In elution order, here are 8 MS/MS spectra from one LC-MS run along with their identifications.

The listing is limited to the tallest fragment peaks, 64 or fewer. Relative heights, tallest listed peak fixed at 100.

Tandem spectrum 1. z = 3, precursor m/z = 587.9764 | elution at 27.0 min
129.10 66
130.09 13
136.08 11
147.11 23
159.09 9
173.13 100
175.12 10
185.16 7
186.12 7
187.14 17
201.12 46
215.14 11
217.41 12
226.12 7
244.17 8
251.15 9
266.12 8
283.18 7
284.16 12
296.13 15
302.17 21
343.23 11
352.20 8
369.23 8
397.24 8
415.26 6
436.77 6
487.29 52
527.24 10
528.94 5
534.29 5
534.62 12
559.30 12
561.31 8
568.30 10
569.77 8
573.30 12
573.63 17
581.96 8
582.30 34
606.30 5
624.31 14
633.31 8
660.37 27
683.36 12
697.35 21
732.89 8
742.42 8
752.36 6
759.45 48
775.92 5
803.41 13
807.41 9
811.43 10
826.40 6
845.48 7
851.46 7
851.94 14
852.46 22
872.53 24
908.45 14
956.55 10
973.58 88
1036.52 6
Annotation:
- y1 +R, 175.12
- y3 +PP, 369.23
- y6 +FYQ, 807.41
- y13^2, 803.41
- b4^2, 251.15
- b10^2, 633.31
- b11^2 +Q, 697.35
- y3-NH3, 352.20
- b10-H2O^2, 624.31
- p-H2O^3, 581.96
- p-NH3^3, 582.30
- imm(Y), 136.08
Leading candidate: RSTRPTQQFYQPPR (confidence 0.90)
Mods: none | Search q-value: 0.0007 | From protein: Tudor domain-containing protein 3 (Tdrd3, Q91W18) | Residues: 727-740 | Measured neutral mass: 1760.907 Da

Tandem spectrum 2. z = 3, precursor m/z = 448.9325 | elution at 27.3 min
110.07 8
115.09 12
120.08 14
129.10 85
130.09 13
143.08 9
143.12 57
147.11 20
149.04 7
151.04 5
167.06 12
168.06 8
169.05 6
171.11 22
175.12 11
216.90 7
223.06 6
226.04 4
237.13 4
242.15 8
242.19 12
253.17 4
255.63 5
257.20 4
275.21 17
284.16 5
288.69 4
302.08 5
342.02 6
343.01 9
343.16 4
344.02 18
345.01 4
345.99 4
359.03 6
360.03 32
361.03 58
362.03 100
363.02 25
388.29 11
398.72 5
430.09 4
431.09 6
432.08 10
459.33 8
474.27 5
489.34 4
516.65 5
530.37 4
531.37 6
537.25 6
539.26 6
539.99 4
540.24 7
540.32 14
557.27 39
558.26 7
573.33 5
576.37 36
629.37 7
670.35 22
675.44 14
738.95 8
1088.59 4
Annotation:
- y1 +K, 147.11
- y2 +K, 275.21
- y3 +L, 388.29
- y4 +T, 489.34
- y5 +S, 576.37
- y5^2, 288.69
- y6 +V, 675.44
- b5, 557.27
- b6 +L, 670.35
- y1-H2O, 129.10
- y1-NH3, 130.09
- y2-H2O, 257.20
- b2-H2O^2, 120.08
- b5-H2O, 539.26
- b5-NH3, 540.24
Leading candidate: KQANDLVSTLKK (confidence 0.99)
Mods: none | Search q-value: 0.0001 | From protein: Unconventional myosin-If (Myo1f, P70248) | Residues: 565-576 | Measured neutral mass: 1343.776 Da

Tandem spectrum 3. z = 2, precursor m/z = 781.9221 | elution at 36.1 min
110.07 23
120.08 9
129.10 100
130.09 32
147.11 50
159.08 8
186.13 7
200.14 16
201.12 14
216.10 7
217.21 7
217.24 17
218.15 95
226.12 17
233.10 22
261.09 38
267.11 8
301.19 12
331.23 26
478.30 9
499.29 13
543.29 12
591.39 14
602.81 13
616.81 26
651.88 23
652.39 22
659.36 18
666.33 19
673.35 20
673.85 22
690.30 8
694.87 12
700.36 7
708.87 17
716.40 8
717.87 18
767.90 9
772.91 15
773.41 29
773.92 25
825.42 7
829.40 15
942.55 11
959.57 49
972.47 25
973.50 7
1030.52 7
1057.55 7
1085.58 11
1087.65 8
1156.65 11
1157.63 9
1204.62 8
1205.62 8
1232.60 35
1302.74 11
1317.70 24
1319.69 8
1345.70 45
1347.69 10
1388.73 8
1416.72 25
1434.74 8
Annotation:
- y1 +K, 147.11
- y2 +A, 218.15
- y3 +I, 331.23
- y4 +F, 478.30
- y5 +L, 591.39
- y8 +PRD, 959.57
- y9 +K, 1087.65
- y11 +TN, 1302.74
- y11^2, 651.88
- y12^2 +E, 716.40
- b2 +ME, 261.09
- b8, 972.47
- b10 +LF, 1232.60
- b10^2, 616.81
- b11 +I, 1345.70
- b11^2, 673.35
- b12 +A, 1416.72
- b12^2, 708.87
- y1-H2O, 129.10
- y1-NH3, 130.09
- y2-H2O, 200.14
- y2-NH3, 201.12
- y8-NH3, 942.55
- b12-NH3^2, 700.36
- a2, 233.10
- a10, 1204.62
- a11, 1317.70
- a12, 1388.73
- p-H2O^2, 772.91
- p-NH3^2, 773.41
- internal TN, 216.10
- imm(F), 120.08
- b11^2 13C, 673.85
- a10 13C, 1205.62
Leading candidate: METNKPRDLFIAK (confidence 0.99)
Mods: none | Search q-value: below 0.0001 | From protein: ATP-dependent RNA helicase DHX29 (Dhx29, Q6PGC1) | Residues: 480-492 | Measured neutral mass: 1561.830 Da

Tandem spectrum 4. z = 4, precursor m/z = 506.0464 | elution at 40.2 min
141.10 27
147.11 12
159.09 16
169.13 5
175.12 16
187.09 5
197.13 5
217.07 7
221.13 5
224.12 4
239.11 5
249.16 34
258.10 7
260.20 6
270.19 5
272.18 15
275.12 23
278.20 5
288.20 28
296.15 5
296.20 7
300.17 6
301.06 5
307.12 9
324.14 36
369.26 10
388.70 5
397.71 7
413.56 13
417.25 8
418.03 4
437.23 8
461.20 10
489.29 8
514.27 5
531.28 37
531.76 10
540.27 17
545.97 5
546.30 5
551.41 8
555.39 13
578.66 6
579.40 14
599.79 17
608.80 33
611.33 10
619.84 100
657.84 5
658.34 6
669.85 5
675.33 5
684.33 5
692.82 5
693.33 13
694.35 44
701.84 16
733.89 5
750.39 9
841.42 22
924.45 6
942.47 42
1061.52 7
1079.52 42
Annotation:
- y1 +K, 147.11
- y2 +I, 260.20
- y5 +PVV, 555.39
- y5^2, 278.20
- y11^2, 657.84
- b2 +IR, 270.19
- b3 +V, 369.26
- b5 +PI, 579.40
- b11^2, 669.85
- b12^2 +K, 733.89
- a5, 551.41
- y11^2 13C, 658.34
Leading candidate: IRVPIKDEEEEKPVVIK (confidence 0.90)
Mods: none | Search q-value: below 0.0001 | From protein: Targeting protein for Xklp2 (Tpx2, A2APB8) | Residues: 495-511 | Measured neutral mass: 2020.156 Da

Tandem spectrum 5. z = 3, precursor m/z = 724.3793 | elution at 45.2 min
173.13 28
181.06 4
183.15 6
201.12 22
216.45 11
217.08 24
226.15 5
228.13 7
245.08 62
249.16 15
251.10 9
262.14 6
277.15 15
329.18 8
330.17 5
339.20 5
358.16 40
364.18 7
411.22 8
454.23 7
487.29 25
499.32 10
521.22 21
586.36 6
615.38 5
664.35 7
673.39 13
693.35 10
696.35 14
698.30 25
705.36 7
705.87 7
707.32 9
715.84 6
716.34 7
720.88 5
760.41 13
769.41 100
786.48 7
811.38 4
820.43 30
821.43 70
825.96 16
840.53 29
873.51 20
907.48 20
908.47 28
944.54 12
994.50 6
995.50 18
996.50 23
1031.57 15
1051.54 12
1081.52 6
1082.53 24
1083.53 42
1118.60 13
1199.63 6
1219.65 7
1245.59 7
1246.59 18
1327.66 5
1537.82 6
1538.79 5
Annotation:
- y2 +DK, 262.14
- y4 +PK, 487.29
- y5 +K, 615.38
- y7 +PK, 840.53
- y10 +DED, 1199.63
- y11^2 +Q, 664.35
- y12^2 +L, 720.88
- y13 +P, 1537.82
- y13^2, 769.41
- y14^2 +I, 825.96
- y15^2 +Y, 907.48
- b2 +DE, 245.08
- b3 +I, 358.16
- b4 +Y, 521.22
- y13-H2O^2, 760.41
- a2, 217.08
- a3, 330.17
- internal PLQ, 339.20
- internal PLQD, 454.23
- internal PLQDED, 698.30
Leading candidate: DEIYIPLQDEDPKKPKDK (confidence 0.99)
Mods: none | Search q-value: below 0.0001 | From protein: HECT domain E3 ubiquitin protein ligase 4 (Hectd4, E9Q2E4) | Residues: 3431-3448 | Measured neutral mass: 2170.116 Da
Further peaks fit a co-eluting peptide: SLYSSSPGGAYVTR (2+, m/z 722.86): b2 201.12, b3 364.18, y8 820.43, y10 994.50, y11 1081.52

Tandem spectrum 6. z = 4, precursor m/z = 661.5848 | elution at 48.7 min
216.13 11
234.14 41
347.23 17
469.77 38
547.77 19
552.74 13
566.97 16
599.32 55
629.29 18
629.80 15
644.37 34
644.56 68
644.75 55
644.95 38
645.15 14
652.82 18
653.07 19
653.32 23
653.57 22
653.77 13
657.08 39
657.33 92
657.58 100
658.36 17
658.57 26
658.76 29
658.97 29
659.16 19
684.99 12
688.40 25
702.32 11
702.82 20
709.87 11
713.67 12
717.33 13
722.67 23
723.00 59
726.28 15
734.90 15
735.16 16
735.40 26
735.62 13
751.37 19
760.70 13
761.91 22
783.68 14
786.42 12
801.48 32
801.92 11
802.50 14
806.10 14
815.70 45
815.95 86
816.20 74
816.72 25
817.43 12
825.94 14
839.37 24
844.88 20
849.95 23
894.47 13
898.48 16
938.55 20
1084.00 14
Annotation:
- y2 +SK, 234.14
- y3 +L, 347.23
- y6 +NNI, 688.40
- y7 +I, 801.48
- y8 +H, 938.55
- y8^2, 469.77
- y13^2, 761.91
- y14^2 +Q, 825.94
- y15^2 +H, 894.47
- y2-H2O, 216.13
- y12-NH3^2, 709.87
- y14-NH3^2, 817.43
- b6-NH3, 726.28
- b7-NH3, 839.37
- b9-NH3^2, 552.74
- b12-H2O^2, 702.32
- b12-NH3^2, 702.82
- b14-NH3^2, 844.88
- b18-NH3^2, 1084.00
- p-H2O^4, 657.08
- p-NH3^4, 657.33
- p-NH3^4 13C, 657.58
Leading candidate: QSDHQFLHQSNVFHHINNILSK (confidence 0.90)
Mods: none | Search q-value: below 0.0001 | From protein: E3 ubiquitin-protein ligase MYCBP2 (Mycbp2, Q7TPH6) | Residues: 3758-3779 | Measured neutral mass: 2642.310 Da

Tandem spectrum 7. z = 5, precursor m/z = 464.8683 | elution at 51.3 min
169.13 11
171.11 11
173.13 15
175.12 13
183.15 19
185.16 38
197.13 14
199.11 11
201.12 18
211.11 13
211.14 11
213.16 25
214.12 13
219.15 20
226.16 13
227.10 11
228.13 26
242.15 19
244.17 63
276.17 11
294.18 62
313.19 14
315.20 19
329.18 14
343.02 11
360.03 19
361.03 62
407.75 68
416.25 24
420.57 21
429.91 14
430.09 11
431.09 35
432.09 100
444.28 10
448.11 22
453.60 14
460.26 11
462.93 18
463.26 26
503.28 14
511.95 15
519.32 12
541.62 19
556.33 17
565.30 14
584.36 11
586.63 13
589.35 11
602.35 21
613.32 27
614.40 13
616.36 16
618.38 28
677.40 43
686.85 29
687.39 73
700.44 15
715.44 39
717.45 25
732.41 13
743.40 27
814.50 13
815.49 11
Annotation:
- y2 +PK, 244.17
- y3 +A, 315.20
- y4 +T, 416.25
- y15^3, 556.33
- y16^3 +V, 589.35
- b2 +VQ, 228.13
- b3 +T, 329.18
- y2-H2O, 226.16
- b2-NH3, 211.11
Leading candidate: VQTPEVDVKLKKPDVDITAPK (confidence 0.90)
Mods: none | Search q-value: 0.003 | From protein: AHNAK nucleoprotein (Ahnak, E9Q616) | Residues: 3092-3112 | Measured neutral mass: 2319.305 Da

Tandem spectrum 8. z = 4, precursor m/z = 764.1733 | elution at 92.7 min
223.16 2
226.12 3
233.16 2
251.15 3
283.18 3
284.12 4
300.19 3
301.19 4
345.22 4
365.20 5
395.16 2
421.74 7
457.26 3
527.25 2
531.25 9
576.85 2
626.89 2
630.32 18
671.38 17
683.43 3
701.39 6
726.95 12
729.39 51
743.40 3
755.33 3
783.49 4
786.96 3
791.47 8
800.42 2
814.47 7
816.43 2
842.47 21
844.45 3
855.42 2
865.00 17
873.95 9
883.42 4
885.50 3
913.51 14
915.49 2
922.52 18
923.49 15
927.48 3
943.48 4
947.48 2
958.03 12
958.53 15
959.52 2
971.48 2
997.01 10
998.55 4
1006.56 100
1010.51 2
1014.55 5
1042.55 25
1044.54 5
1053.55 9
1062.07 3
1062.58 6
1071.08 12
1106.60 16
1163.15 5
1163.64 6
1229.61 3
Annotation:
- y3 +GLR, 345.22
- y11^2, 626.89
- y12^2 +L, 683.43
- y13^2 +S, 726.95
- y14^2 +E, 791.47
- y15^2 +F, 865.00
- y16^2 +D, 922.52
- y17^2 +A, 958.03
- y18^2 +P, 1006.56
- y18^3, 671.38
- y19^2 +E, 1071.08
- y20^2 +A, 1106.60
- y21^2 +L, 1163.15
- b5, 531.25
- b6 +V, 630.32
- b7 +V, 729.39
- b7^2, 365.20
- b8 +L, 842.47
- b8^2, 421.74
- b9 +A, 913.51
- b9^2, 457.26
- b10 +E, 1042.55
- y19-H2O^2, 1062.07
- a7, 701.39
- a10, 1014.55
- internal PAD, 284.12
- y17^2 13C, 958.53
- y19-H2O^2 13C, 1062.58
Leading candidate: TRTGDVVLAEPADFESLLLSRPVLEGLR (confidence 0.99)
Mods: none | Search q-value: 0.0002 | Measured neutral mass: 3052.664 Da

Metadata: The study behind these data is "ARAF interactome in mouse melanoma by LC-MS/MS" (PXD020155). Organism: Mus musculus. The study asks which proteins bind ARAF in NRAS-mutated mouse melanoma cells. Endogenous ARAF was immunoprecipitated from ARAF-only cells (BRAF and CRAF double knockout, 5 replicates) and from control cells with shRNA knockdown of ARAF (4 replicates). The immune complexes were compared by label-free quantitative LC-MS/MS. Experimental condition: strain: NRAS-mutated mouse melanoma cells; material: cultured melanoma cells; medium: HAM F-12 with 10% fetal bovine serum; extract: anti-ARAF immunoprecipitation, on-bead tryptic digest. Proteolysis was carried out with trypsin. The peptide ions were fragmented by HCD; the mass spectrometer was Q Exactive HF-X.